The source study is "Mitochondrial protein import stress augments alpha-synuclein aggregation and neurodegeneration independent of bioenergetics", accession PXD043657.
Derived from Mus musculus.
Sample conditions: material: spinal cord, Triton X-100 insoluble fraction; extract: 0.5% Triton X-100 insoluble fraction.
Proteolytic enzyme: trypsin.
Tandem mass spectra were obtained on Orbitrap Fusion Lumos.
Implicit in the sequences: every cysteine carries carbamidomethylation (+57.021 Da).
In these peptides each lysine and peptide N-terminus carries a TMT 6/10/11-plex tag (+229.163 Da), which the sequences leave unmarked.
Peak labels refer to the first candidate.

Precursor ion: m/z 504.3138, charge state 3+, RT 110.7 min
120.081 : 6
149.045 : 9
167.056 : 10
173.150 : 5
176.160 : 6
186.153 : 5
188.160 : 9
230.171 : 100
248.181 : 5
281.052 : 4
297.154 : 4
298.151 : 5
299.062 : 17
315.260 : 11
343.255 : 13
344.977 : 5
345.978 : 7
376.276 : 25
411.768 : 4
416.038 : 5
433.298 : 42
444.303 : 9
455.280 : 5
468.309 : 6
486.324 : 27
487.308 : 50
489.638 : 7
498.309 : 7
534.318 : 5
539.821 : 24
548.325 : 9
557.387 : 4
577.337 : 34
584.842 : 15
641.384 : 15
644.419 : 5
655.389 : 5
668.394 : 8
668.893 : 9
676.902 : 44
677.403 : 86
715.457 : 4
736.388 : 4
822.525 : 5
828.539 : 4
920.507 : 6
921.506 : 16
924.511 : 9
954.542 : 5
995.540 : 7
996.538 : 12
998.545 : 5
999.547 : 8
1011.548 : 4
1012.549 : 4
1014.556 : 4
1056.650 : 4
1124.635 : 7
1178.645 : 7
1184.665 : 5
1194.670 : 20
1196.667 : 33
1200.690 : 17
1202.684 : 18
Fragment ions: 230.171 -> tag ion | 315.260 -> a1 | 343.255 -> b1 | 376.276 -> y1 | 433.298 -> y2 | 444.303 -> b2 | 498.309 -> precursor-H2O+++ | 534.318 -> y8++ | 557.387 -> b3 | 584.842 -> y9++ | 644.419 -> b4 | 715.457 -> b5 | 828.539 -> b6 | 954.542 -> y7
ID: LTLSALLDGK with a sodium ion in place of a proton (+21.982 Da) (unlocalised) [45%]; LTLSALIDGK and a sodium ion in place of a proton (+21.982 Da), position not fixed by the fragments [45%]
The I/L forms fit the peaks equally well.